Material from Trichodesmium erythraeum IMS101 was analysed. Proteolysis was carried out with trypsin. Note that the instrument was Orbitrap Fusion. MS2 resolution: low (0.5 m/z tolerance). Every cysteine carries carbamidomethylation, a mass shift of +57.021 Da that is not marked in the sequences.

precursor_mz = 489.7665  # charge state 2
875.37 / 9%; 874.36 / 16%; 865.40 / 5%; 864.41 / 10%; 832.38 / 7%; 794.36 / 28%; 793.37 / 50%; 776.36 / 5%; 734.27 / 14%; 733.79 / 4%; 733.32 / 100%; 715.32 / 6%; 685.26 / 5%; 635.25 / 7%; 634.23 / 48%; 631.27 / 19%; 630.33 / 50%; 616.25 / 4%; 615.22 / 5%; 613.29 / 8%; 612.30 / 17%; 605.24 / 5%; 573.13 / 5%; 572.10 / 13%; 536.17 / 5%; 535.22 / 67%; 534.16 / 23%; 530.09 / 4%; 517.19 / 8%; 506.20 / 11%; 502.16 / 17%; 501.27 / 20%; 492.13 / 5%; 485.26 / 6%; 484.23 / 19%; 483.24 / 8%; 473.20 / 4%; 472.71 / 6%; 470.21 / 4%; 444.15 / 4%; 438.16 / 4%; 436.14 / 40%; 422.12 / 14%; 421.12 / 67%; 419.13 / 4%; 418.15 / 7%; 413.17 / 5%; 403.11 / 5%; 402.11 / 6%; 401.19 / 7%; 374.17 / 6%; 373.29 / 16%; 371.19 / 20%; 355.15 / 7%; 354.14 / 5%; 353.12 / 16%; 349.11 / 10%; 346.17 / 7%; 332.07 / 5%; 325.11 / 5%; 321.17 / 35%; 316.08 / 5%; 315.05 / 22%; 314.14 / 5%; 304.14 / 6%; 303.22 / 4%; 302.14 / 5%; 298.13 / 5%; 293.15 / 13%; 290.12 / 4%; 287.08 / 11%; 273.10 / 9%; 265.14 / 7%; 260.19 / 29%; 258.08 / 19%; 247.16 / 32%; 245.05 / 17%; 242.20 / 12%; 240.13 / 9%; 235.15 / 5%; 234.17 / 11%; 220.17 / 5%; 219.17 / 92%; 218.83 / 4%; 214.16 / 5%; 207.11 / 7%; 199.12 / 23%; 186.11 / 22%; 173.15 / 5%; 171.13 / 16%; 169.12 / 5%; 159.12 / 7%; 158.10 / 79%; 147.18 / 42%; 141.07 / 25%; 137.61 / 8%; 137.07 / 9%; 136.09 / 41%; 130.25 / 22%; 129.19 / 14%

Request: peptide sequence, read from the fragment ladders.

The precursor at m/z 489.7665 with charge 2+ has a neutral mass of 977.518 Da.

The y ions, taken from the C-terminus, build up from water plus a proton (19.018):
y1 147.18: +128.16 = K/Q
y2 260.19: +113.01 = L/I
y3 373.29: +113.10 = L/I
y4 501.27: +127.98 = K/Q
y5 630.33: +129.06 = E
y6 793.37: +163.04 = Y
y7 864.41: +71.04 = A
How far from the last y ion to MH+? 114.12 = N

b-ion ladder, read starting at the N-terminus, from a single proton (1.007):
b2 186.11: +185.10 = a gap, perhaps A + N, or G + K/Q
b3 349.11: +163.00 = Y
b? 832.38: +483.27 = an unresolved gap
Subtract the last b ion from the whole peptide (MH+, less water): 128.14 = K/Q

The peptide NAYEQIIK is the match, with a theoretical mass of 977.518 Da. The mass differences alone cannot distinguish L from I or K from Q.

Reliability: 0.99
Marked peaks: imm Y at 136.09, y1 at 147.18, a2 at 158.10, b2-NH3 at 169.12, b2 at 186.11, y2-H2O at 242.20, y2 at 260.19, a3 at 321.17, b3-NH3 at 332.07, b3 at 349.11, y3 at 373.29, y3 isotope at 374.17, y4 at 501.27, y5-H2O at 612.30, y5 at 630.33, y5 isotope at 631.27, y6-NH3 at 776.36, y6 at 793.37, y6 isotope at 794.36, b7 at 832.38, y7 at 864.41, y7 isotope at 865.40